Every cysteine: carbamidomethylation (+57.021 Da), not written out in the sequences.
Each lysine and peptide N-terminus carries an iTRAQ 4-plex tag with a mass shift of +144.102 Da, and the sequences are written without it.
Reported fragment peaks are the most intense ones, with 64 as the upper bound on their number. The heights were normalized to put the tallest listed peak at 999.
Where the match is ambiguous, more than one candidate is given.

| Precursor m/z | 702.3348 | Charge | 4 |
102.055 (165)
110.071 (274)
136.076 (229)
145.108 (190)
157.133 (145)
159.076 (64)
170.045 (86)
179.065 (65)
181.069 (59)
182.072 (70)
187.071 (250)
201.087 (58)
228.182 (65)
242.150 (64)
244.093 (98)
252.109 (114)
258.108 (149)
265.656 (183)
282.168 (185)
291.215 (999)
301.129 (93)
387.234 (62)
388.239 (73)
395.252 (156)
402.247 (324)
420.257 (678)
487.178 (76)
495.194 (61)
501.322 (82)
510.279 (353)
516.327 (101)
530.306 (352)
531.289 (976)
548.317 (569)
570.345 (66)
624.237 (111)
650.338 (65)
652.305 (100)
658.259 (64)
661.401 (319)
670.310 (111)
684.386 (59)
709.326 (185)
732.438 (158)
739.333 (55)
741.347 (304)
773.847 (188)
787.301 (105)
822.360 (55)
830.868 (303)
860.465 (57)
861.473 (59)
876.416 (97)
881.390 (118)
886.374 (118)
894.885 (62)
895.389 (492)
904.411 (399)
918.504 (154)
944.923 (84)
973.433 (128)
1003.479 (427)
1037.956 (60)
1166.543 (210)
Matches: {"HIDCAYVYHNENEVGEAIQEK": "very strong"}
Precursor mass error: -6.1 ppm; Share of listed intensity explained: 86%; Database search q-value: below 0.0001; Protein's organism: Mus musculus; Precursor neutral mass: 2805.310 Da; Order not shown by the fragments: none
Marked peaks:
imm. E	102.055
imm. H	110.071
imm. Y	136.076
whole tag	145.108
internal GE-CO	159.076
internal GE	187.071
internal EA	201.087
internal IQ	242.150
internal NE	244.093
internal HN	252.109
internal QE	258.108
y3-H2O++	265.656
b1	282.168
y1	291.215
internal YH	301.129
b2	395.252
y2-H2O	402.247
y2	420.257
internal NENE	487.178
internal HNEN	495.194
b3	510.279
y3-H2O	530.306
y3-NH3	531.289
y3	548.317
b9++	652.305
y4	661.401
b4	670.310
b10++	709.326
y5	732.438
b5	741.347
b11++	773.847
b12-NH3++	822.360
b12++	830.868
y6	861.473
a6	876.416
b13++	895.389
b6	904.411
y7	918.504
b14++	944.923
b15++	973.433
b7	1003.479
b16++	1037.956
b8	1166.543

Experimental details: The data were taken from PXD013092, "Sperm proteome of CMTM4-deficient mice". In terms of species, the sample is from Mus musculus. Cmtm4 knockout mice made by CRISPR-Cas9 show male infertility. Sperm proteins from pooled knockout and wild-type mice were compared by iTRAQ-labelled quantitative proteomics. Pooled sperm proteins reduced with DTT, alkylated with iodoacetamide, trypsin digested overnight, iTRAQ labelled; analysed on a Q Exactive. Sample details: material: sperm; itraq mix: Cmtm4 knockout and wild type. Proteins were cut into peptides with trypsin. Analysis was carried out on Q Exactive.